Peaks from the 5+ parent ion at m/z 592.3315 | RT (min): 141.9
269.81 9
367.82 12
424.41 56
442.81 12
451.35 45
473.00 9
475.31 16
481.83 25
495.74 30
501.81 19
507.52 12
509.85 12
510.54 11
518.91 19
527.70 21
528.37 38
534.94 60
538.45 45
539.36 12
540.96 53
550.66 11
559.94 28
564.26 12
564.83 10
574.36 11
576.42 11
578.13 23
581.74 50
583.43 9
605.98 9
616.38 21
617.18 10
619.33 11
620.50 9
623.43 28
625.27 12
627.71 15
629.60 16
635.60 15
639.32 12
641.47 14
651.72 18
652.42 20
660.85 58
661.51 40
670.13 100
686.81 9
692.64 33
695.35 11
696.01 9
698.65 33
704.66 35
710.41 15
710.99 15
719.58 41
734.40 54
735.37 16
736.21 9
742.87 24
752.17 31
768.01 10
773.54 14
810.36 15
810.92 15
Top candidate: (tmtpro)-GLGSDLDSSLASLVGNLGISGTTSK(tmtpro) [very likely, 90%]
PTMs: a TMTpro tag on the N-terminus and a TMTpro tag on K25
Elemental formula: C114[13C]14H219N29[15N]4O45
Mass error: -0.1 ppm
Bonds covered: 9 of 24
Protein: Clathrin coat assembly protein AP180 (Snap91, Q61548)
Location: 750-774
Taxon: Mus musculus
Order not fixed by the main ion series: G1-L2, G3-S4, L6-S12, G15-T22
Peak identities: {"451.35": "y1", "475.31": "b2", "538.45": "y2", "539.36": "y2 isotope", "619.33": "b4", "639.32": "y3", "670.13": "y11^2", "704.66": "b12^2", "719.58": "y12^2", "734.40": "b5", "735.37": "b5 isotope", "752.17": "b13-18^2"}

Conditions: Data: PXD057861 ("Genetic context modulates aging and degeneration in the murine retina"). The sample under study is from Mus musculus. Half retinas extracted in methanol:acetonitrile:water, protein pellets resolubilized, reduced, alkylated, trypsin digested, C18 cleaned, TMTpro 16-plex labelled with pooled carrier; nanoLC 180 min on Orbitrap Eclipse with FAIMS, SPS MS3 real-time search, positive mode. Recorded for this sample: material: retina; mixed conditions: nine mouse strains at 4, 12 and 18 months, both sexes, plus pooled carrier channel. Protease used: trypsin. Instrument and fragmentation method: Orbitrap Eclipse, CID. MS2 resolution: low (0.5 m/z tolerance).